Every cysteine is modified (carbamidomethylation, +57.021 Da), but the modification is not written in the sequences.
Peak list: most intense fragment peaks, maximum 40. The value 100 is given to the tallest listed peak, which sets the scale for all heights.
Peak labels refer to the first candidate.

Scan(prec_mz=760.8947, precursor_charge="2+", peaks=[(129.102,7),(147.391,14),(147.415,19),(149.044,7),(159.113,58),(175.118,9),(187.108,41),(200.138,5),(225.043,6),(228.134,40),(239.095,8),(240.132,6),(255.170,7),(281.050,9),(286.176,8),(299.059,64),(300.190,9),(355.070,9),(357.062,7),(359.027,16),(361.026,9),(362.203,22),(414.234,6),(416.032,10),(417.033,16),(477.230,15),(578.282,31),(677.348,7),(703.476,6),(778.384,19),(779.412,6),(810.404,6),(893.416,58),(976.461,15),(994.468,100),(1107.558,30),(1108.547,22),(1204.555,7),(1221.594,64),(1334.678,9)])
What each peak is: {"129.102": "y1-H2O", "159.113": "a2", "187.108": "b2", "200.138": "int. IN-CO", "228.134": "int. IN", "300.190": "b3", "362.203": "y3", "414.234": "b4", "477.230": "y4", "578.282": "y5", "677.348": "y6", "893.416": "y8", "976.461": "y9-H2O", "994.468": "y9", "1107.558": "y10", "1221.594": "y11", "1334.678": "y12"}
Proposed sequence: SVINLTDTVTDTNK
Match confidence: 99%
Chemical formula: C63H109N17O26
Calculated mass: 1519.7730 Da
Mass error: +1.2 ppm
Matched intensity: 64%
Bonds covered: 9 of 13
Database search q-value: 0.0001
Protein match: Breast cancer type 1 susceptibility protein-like isoform X1 (LOC113497643, A0A7E5VXI2)
Position in protein: 874-887
Protein's organism: Trichoplusia ni
Measured neutral mass: 1519.775 Da
Order taken from the database: S1-V2, D7-T8, T12-K14

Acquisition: The study covers Spodoptera frugiperda and Trichoplusia ni. Sample conditions: strain: High Five; material: cells; extract: tryptic peptides, high pH reversed-phase prefractionated; method: MaxQuant Andromeda peak list, HCD FTMS. The proteins were cleaved with trypsin. Note that fragments of known charge are reported as if singly charged.